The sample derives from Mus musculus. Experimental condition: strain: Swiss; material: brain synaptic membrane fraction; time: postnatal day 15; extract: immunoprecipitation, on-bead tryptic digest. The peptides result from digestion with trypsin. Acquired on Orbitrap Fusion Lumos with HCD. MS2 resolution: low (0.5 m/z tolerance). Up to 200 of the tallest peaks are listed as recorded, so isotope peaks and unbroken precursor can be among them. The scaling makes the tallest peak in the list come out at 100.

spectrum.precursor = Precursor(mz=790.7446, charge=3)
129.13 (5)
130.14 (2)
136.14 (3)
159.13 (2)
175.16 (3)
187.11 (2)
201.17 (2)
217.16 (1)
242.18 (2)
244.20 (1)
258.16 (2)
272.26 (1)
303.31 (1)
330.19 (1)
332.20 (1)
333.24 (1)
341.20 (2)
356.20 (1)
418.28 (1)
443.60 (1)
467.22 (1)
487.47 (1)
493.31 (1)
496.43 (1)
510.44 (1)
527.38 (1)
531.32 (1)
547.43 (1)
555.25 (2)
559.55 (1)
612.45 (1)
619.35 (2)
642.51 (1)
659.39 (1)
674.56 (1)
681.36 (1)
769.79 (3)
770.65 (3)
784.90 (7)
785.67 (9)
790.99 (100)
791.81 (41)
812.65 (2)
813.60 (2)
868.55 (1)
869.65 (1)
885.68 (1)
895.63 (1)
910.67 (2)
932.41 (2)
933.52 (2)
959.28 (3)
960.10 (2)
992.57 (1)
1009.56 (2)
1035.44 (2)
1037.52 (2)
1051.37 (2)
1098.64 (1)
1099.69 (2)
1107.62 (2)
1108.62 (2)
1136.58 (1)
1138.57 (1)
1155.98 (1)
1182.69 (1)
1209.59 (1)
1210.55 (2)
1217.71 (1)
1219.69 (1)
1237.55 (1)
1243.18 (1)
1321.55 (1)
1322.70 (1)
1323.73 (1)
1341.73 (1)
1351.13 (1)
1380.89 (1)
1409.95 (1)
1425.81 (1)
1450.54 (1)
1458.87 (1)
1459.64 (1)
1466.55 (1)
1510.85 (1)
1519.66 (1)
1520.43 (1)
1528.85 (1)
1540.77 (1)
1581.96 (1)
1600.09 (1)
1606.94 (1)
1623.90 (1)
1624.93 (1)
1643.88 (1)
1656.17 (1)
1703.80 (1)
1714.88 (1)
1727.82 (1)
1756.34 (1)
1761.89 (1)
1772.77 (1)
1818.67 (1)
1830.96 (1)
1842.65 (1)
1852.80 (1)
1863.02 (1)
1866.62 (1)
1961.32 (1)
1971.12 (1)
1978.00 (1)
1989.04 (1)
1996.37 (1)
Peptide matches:
#1 RDGSSGGGIYSVTFTLISGPSRR, 99%
Chemical formula: C101H164N32O34 | Calculated mass: 2369.2088 Da | Error: +1.3 ppm | Matched intensity: 17% | Cleavages seen: 10 of 22 | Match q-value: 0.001 | Protein match: Serine/threonine-protein kinase BRSK1 (Brsk1, Q5RJI5) | Residues: 679-701 | Precursor neutral mass: 2369.212 Da | Order not fixed by the main ion series: G3-S11, F14-T15, S18-G19, S21-R22
Ion assignments: 175.16 y1, 418.28 y3, 258.16 y4++, 659.39 y6, 330.19 y6++, 885.68 y8, 443.60 y8++, 1107.62 y22++, 272.26 b2, 1037.52 b11, 1136.58 b12, 1237.55 b13, 619.35 b13++, 555.25 y5-NH3, 1217.71 y11-NH3, 932.41 b10-H2O, 933.52 b10-NH3, 510.44 b11-H2O++, 1219.69 b13-H2O, 129.13 a1, 244.20 a2, 784.90 prec-H2O+++, 136.14 imm Y